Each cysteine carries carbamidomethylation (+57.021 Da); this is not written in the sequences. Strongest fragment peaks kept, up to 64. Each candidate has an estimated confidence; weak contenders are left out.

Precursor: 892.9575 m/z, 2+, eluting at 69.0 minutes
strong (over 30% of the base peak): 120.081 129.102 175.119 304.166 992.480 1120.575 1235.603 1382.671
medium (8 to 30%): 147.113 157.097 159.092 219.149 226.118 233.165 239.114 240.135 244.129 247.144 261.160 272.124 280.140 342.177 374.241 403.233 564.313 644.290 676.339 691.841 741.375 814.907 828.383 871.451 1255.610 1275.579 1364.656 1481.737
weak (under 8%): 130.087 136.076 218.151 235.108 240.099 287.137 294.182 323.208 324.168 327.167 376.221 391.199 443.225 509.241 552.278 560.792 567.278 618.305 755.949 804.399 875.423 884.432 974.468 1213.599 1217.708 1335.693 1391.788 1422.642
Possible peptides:
#1 [Carbamyl]-LFVFDKTSQSWVER, very high
Formula: C82H121N21O24
Theoretical neutral mass: 1783.8893 Da
Backbone bonds with an ion: 11 of 13
From protein: Ran-binding protein 3 (RANBP3, Q9H6Z4)
Position in protein: 408-421
Species: Homo sapiens
Annotated peaks: F immonium at 120.081, a1 at 129.102, b1 at 157.097, W immonium at 159.092, y1 at 175.119, internal FV-CO at 219.149, internal DK at 244.129, internal FV at 247.144, y2-NH3 at 287.137, b2 at 304.166, internal FDK at 391.199, b3 at 403.233, internal FVFD at 509.241, y9-NH3²⁺ at 552.278, y9²⁺ at 560.792, y10²⁺ at 618.305, y5 at 676.339, b11²⁺ at 691.841, b12²⁺ at 741.375, y6 at 804.399, y13²⁺ at 814.907, precursor-NH3²⁺ at 884.432, y8-H2O at 974.468, y8 at 992.480, y9 at 1120.575, y10 at 1235.603, b11-H2O at 1364.656, b11 at 1382.671, b12 at 1481.737

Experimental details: The sample was sourced from Homo sapiens. Sample conditions: clinical group: histologically normal; time: adult; material: natural killer cells; extract: basic reversed-phase peptide fractionation; method: basic reversed-phase fractionation, LTQ Orbitrap Elite; fraction: 24. The protein sample was treated with trypsin for digestion. Fragmentation by HCD.